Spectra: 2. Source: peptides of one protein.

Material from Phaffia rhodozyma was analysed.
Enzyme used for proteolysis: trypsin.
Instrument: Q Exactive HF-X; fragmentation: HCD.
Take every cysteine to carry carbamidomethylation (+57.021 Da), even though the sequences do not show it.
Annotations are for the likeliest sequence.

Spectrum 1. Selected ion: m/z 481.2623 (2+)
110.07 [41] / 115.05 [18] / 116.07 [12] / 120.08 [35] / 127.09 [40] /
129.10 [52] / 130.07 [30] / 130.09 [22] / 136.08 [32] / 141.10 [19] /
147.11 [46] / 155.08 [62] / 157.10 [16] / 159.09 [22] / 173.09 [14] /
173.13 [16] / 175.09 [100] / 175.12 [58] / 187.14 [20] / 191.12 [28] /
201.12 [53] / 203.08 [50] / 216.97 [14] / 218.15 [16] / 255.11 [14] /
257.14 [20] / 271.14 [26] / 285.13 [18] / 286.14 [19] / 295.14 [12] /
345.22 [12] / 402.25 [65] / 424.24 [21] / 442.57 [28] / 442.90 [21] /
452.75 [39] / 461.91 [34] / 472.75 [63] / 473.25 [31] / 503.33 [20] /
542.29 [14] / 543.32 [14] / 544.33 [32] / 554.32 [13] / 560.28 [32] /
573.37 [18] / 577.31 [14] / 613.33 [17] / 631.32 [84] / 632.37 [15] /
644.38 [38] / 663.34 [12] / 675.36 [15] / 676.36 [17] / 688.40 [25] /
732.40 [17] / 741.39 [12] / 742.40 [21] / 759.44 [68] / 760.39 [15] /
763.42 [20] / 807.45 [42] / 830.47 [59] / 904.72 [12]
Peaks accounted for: y1 +K at 147.11 | y2 +A at 218.15 | y4 +K[GG]L at 573.37 | y5 +D at 688.40 | y6 +A at 759.44 | y7 +A at 830.47 | b2 +MA at 203.08 | y1-H2O at 129.10 | y1-NH3 at 130.09 | y2-NH3 at 201.12 | a2 at 175.09 | internal ADK[GG]L at 542.29
Best match: MAADK[GG]LAK, probability 99%

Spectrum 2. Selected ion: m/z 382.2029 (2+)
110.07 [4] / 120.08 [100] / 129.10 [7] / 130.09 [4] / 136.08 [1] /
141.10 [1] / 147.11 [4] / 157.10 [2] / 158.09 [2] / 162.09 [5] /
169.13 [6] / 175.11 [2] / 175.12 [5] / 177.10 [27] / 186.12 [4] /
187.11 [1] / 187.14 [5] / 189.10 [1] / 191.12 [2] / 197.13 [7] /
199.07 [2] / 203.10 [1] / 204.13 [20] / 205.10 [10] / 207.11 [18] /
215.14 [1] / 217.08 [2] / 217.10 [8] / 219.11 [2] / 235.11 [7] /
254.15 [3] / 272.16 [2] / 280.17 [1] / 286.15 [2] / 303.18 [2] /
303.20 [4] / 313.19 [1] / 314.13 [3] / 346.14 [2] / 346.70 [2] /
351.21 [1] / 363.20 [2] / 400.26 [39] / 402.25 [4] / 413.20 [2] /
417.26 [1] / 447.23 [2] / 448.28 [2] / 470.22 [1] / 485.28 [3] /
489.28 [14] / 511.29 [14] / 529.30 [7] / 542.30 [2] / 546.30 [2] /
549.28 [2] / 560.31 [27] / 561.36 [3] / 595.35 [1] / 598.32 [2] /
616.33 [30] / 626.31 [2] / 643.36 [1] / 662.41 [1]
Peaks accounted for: y1 +K at 147.11 | y2 +G at 204.13 | y3 +V at 303.20 | y4 +P at 400.26 | y5 +E at 529.30 | y6 +S at 616.33 | b2 +FS at 235.11 | y1-H2O at 129.10 | y1-NH3 at 130.09 | y2-H2O at 186.12 | y2-NH3 at 187.11 | y5-H2O at 511.29 | y6-H2O at 598.32 | b2-H2O at 217.10 | b3-H2O at 346.14 | a2 at 207.11 | internal VG at 157.10 | internal PV-CO at 169.13 | internal PV at 197.13 | internal SE-H2O at 199.07 | internal SE at 217.08 | internal PVG at 254.15 | internal SEP at 314.13 | internal SEPV at 413.20 | imm. F at 120.08
Best match: FSEPVGK, probability 99%

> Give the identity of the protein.
Aconitate hydratase, mitochondrial (A0A0F7SWH2).

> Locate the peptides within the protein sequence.
FSEPVGK (523-529), MAADKLAK (774-781).

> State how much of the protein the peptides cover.
15 of the 782 residues, or 2%.